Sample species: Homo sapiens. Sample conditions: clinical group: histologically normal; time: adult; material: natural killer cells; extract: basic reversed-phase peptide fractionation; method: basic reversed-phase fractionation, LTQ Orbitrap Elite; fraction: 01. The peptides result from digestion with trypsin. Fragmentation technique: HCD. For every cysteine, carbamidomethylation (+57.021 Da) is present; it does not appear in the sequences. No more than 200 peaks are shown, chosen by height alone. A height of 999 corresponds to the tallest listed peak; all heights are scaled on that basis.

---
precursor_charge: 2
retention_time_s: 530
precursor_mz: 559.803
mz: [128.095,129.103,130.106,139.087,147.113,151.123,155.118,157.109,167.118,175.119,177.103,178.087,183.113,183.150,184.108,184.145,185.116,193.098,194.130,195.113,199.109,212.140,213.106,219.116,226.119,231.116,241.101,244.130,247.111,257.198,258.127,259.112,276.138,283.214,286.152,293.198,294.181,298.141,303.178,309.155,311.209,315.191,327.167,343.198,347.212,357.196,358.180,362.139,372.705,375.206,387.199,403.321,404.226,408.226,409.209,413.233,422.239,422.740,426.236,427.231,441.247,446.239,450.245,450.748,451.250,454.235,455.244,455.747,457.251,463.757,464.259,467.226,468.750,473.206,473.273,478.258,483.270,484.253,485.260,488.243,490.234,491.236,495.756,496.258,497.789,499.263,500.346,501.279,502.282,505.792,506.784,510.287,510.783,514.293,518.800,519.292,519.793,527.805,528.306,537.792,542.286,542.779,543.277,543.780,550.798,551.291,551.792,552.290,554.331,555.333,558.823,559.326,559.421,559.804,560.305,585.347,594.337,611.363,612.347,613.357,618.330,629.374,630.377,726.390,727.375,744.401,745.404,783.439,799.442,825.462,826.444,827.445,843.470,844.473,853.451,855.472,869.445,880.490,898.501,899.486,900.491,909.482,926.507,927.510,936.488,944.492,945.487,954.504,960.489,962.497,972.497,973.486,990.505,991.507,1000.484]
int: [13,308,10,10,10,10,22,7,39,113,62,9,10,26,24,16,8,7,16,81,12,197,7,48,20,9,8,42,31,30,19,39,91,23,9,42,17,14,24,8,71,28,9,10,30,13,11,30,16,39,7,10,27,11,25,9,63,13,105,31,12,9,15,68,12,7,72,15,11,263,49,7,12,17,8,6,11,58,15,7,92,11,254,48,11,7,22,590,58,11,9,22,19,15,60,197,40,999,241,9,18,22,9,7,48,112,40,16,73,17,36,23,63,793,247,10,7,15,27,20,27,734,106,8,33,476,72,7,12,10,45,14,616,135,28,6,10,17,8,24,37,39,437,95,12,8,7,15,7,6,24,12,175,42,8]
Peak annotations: y1 = 175.119; y2 = 303.178; y3 = 404.226; y4 = 501.279; y5 = 629.374; y5++ = 315.191; y6 = 744.401; y6++ = 372.705; y7 = 843.470; y7++ = 422.239; y8 = 990.505; y8++ = 495.756; b2 = 276.138; b3 = 375.206; b4 = 490.234; b5 = 618.330; b8 = 944.492; y1-H2O = 157.109; y2-NH3 = 286.152; y3-NH3 = 387.199; y4-H2O = 483.270; y4-NH3 = 484.253; y5-H2O = 611.363; y5-NH3 = 612.347; y6-H2O = 726.390; y6-NH3 = 727.375; y7-H2O = 825.462; y7-NH3 = 826.444; y7-H2O++ = 413.233; y8-CH4SO = 926.507; y8-H2O = 972.497; y8-NH3 = 973.486; y8-CH4SO++ = 463.757; b2-CH4SO = 212.140; b2-H2O = 258.127; b2-NH3 = 259.112; b3-CH4SO = 311.209; b3-H2O = 357.196; b3-NH3 = 358.180; b4-CH4SO = 426.236; b4-NH3 = 473.206; b5-CH4SO = 554.331; b8-CH4SO = 880.490; a3 = 347.212; p-CH4SO++ = 527.805; p-H2O++ = 550.798; p-NH3++ = 551.291; p++ = 559.804; internal-PT = 199.109; internal-M(+15.99)V-CO = 219.116; internal-DK = 244.130; internal-M(+15.99)V = 247.111; internal-PTQ-H2O = 309.155; internal-PTQ = 327.167; internal-VDK = 343.198; internal-M(+15.99)VD = 362.139; y7++ M+1 = 422.740; y8-CH4SO++ M+1 = 464.259; y4-NH3 M+1 = 485.260; b4 M+1 = 491.236; y8++ M+1 = 496.258; y4 M+1 = 502.282; p-CH4SO++ M+1 = 528.306; p-NH3++ M+1 = 551.792; p-NH3++ M+2 = 552.290; b5-CH4SO M+1 = 555.333; p++ M+1 = 560.305; y5 M+1 = 630.377; y6 M+1 = 745.404; y7-NH3 M+1 = 827.445; y7 M+1 = 844.473; y8-CH4SO M+1 = 927.510; b8 M+1 = 945.487; y8 M+1 = 991.507
Interpretation: KM(+15.99)VDKPTQR - 0.99
Modifications: oxidation on M2
Molecular formula: C46H83N15O15S
Monoisotopic mass: 1117.5914 Da
Matched intensity: 80%
Protein match: Granulysin (GNLY, P22749)
Protein positions: 78-86
Neutral mass: 1117.591 Da
Order taken from the database: none